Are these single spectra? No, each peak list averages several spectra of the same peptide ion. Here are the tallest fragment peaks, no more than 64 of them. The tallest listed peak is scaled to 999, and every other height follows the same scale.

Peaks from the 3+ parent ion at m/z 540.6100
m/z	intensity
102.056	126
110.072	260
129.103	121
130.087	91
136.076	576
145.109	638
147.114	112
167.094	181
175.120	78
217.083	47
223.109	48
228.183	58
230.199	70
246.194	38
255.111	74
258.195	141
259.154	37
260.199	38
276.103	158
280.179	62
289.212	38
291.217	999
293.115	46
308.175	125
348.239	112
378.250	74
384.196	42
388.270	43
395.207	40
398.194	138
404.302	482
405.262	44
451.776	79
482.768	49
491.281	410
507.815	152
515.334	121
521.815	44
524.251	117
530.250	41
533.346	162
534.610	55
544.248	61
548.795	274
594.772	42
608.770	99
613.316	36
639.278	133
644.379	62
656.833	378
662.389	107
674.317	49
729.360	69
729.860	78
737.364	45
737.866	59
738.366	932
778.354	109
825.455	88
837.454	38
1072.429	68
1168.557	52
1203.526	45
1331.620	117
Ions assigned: 291.217 y(1) +K[+144.1021]; 404.302 y(2) +I; 533.346 y(3) +E; 662.389 y(4) +E; 825.455 y(5) +Y; 491.281 y(6)^2 +R; 548.795 y(7)^2 +D; 613.316 y(8)^2 +E; 656.833 y(9)^2 +S; 308.175 b(1) +[+144.1021]-Y; 395.207 b(2) +S; 524.251 b(3) +E; 639.278 b(4) +D; 398.194 b(5)^2 +R; 544.248 b(7)^2 +YE; 608.770 b(8)^2 +E; 515.334 y(3)-H2O; 644.379 y(4)-H2O; 482.768 y(6)-NH3^2; 778.354 b(5)-NH3; 280.179 a(1); 534.610 precursor-H2O^3; 217.083 int. SE; 293.115 int. YE; 102.056 immonium E; 136.076 immonium Y; 145.109 cleaved tag
What it could be:
* [+144.1021]-YSEDRYEEIK[+144.1021] [0.99]
Mods: an iTRAQ 4-plex tag on the N-terminus and an iTRAQ 4-plex tag on K10 | Elemental formula: C66[13C]6H110N16[15N]2O24 | Order taken from the database: none

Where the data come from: The biological source of the sample is Plasmodium falciparum. Fragmentation = HCD.